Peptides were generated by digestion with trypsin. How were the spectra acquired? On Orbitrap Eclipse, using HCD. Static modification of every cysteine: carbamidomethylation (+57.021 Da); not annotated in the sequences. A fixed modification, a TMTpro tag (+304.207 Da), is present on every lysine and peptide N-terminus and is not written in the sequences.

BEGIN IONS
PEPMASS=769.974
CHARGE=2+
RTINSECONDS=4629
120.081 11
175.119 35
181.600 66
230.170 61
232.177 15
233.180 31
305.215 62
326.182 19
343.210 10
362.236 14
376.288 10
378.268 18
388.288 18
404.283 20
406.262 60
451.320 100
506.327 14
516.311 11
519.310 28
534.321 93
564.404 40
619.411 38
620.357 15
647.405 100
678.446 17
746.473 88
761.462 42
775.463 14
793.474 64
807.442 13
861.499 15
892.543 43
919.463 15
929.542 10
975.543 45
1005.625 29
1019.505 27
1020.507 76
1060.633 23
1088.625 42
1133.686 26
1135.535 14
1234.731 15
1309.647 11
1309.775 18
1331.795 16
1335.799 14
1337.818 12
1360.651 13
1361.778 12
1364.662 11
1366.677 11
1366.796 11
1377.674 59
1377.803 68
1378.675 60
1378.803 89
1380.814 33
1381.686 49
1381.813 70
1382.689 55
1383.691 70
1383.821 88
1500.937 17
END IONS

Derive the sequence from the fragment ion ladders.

With a charge of 2+, the precursor at m/z 769.974 amounts to 1537.933 Da as a neutral molecule.

Starting from water plus a proton (19.018), the y series reads from the C-terminus:
y1 451.320: +432.302 = K(+304.21)
y2 564.404: +113.084 = L/I
y3 678.446: +114.042 = N
y4 793.474: +115.028 = a gap consistent with D
y5 892.543: +99.069 = V
y6 1005.625: +113.082 = L/I
y7 1133.686: +128.061 = Q
From the end of the y ladder to the whole peptide (MH+): 405.25 = T with the terminal +304.21

In the b series, reading runs from the N-terminus and begins at a proton (1.007):
b1 406.262: +405.255 = T with the terminal +304.21
b2 534.321: +128.059 = Q
b3 647.405: +113.084 = L/I
b4 746.473: +99.068 = V
b5 861.499: +115.026 = a gap consistent with D
b6 975.543: +114.044 = N
b7 1088.625: +113.082 = L/I
Going from the last b ion to the whole peptide (MH+ minus water): 432.31 = K(+304.21)

Combined: TQLV[115.026 Da]NLK. These steps give only the mass of each gap. Mass does not tell L from I, so L stands for either.

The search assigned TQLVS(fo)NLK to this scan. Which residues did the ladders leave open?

115.026 Da is S(fo), whose residues add up to 115.027.
The whole peptide comes to 1537.932 Da, against 1537.933 measured.

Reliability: 90%
Peak assignments: 451.320: y1; 647.405: b3; 534.321: b2; 746.473: b4; 793.474: y4; 305.215: whole tag; 406.262: b1; 975.543: b6; 892.543: y5; 761.462: parent-NH3 2+; 1088.625: b7; 564.404: y2; 619.411: a3; 1005.625: y6; 1133.686: y7; 1060.633: a7; 378.268: a1; 678.446: y3; 861.499: b5; 775.463: y4-H2O; 506.327: a2; 516.311: b2-H2O